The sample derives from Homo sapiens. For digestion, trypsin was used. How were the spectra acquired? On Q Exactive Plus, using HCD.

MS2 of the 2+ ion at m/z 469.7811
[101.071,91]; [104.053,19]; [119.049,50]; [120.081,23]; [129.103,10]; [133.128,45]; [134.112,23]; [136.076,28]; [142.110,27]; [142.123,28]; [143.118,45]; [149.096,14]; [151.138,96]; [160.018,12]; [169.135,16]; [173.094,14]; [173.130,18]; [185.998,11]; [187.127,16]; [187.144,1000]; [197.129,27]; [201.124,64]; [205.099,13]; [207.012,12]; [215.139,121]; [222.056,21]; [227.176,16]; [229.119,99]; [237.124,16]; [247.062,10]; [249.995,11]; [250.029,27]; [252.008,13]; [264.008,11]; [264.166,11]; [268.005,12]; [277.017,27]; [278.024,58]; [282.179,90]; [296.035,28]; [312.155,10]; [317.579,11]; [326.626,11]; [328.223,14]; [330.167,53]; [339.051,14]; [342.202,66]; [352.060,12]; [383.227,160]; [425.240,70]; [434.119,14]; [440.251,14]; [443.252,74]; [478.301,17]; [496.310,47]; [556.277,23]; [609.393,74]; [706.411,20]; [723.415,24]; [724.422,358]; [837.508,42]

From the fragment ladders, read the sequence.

The precursor sits at m/z 469.7811 with charge 2+, so the neutral mass is 937.548 Da.

From a start of water plus a proton (19.018), the y ions read from the C-terminal end:
y1 151.138: +132.120 = K(+4.03)
y2 282.179: +131.041 = M
y3 383.227: +101.048 = T
y4 496.310: +113.083 = L/I
y5 609.393: +113.083 = L/I
y6 724.422: +115.029 = D
y7 837.508: +113.086 = L/I
From the last y ion to the whole peptide (MH+): 101.05 = T

b ladder from the N-terminus, baseline proton = 1.007:
b2 215.139: +214.132 = a gap that could be L/I + T
b3 330.167: +115.028 = D
b4 443.252: +113.085 = L/I

Peptide: TLDLLTMK[Label:2H(4)] | calculated mass: 937.546 Da. The mass differences alone cannot distinguish L from I.

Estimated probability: 99%
Interpreted peaks:
187.144,a2
724.422,y6
383.227,y3
215.139,b2
229.119,internal LD
151.138,y1
282.179,y2
609.393,y5
443.252,b4
425.240,b4-H2O
342.202,internal LDL
201.124,internal LD-CO
330.167,b3
496.310,y4
133.128,y1-H2O
837.508,y7
197.129,b2-H2O
134.112,y1-NH3
706.411,y6-H2O
104.053,imm M
478.301,y4-H2O
227.176,internal LL
328.223,internal LLT
264.166,y2-H2O
312.155,b3-H2O